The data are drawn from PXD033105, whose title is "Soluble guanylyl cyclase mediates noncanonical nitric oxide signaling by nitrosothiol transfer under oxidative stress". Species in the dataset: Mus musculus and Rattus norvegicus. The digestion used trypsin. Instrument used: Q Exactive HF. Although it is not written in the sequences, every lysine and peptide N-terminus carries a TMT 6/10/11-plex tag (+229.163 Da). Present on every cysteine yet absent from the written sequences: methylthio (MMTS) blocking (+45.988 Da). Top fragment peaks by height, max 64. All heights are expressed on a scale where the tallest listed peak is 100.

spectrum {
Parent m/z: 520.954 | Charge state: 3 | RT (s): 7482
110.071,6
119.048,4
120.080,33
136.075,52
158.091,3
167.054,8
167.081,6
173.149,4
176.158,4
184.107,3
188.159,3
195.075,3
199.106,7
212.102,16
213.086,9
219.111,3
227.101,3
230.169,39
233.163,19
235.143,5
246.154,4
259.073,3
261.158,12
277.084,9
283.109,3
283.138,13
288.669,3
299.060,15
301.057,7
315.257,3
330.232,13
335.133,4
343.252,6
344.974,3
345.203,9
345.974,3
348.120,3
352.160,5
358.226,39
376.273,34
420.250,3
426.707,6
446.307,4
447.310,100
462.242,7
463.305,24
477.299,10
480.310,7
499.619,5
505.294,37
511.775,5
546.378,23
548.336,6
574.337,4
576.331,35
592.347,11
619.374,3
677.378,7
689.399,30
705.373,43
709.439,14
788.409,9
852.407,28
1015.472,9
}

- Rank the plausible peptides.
  QFAEM(+15.99)YVAK
Probability: 0.99
Other candidates: none in contention

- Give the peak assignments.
  376.273: y1, 447.310: y2, 546.378: y3, 709.439: y4, 358.226: b1, 505.294: b2, 576.331: b3, 705.373: b4, 852.407: b5, 1015.472: b6, 788.409: b5-CH4SO, 330.232: a1, 477.299: a2, 548.336: a3, 677.378: a4, 499.619: precursor-CH4SO+++, 219.111: internal-FA, 259.073: internal-EM(+15.99)-H2O, 277.084: internal-EM(+15.99), 348.120: internal-AEM(+15.99), 120.080: F immonium, 136.075: Y immonium, 230.169: whole tag

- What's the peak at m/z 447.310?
  The ion at m/z 447.310 is y2, corresponding to the last 2 residues (AK), charge 1+.